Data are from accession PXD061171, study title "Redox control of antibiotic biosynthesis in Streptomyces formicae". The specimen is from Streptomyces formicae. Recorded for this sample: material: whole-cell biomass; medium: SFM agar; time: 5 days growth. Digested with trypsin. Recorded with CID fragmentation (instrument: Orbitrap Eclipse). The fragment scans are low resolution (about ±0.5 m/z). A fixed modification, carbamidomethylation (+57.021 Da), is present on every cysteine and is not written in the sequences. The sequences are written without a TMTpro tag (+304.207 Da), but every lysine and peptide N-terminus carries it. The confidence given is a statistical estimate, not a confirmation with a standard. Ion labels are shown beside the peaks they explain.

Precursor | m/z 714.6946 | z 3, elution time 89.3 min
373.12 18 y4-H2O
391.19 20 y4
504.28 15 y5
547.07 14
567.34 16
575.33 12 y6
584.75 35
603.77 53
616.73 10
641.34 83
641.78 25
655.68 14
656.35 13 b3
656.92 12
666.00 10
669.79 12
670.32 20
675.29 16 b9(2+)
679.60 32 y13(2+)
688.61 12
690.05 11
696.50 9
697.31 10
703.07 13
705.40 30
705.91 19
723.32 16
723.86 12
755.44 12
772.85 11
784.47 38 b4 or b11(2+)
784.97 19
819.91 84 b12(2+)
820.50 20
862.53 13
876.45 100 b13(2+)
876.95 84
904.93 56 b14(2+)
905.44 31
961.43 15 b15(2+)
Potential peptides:
  TYSQHDLEAAFAIGLDS	near certain
PTMs: only the fixed ones | Theoretical neutral mass: 2141.0602 Da | Precursor mass error: +0.8 ppm | Backbone bonds with an ion: 8 of 16 | Source protein: Transcriptional regulator, AsnC family (KY5_2125, A0A291Q6M7) | Measured neutral mass: 2141.062 Da | Order not fixed by the main ion series: T1-S3, H5-A9, A10-F11, D16-S17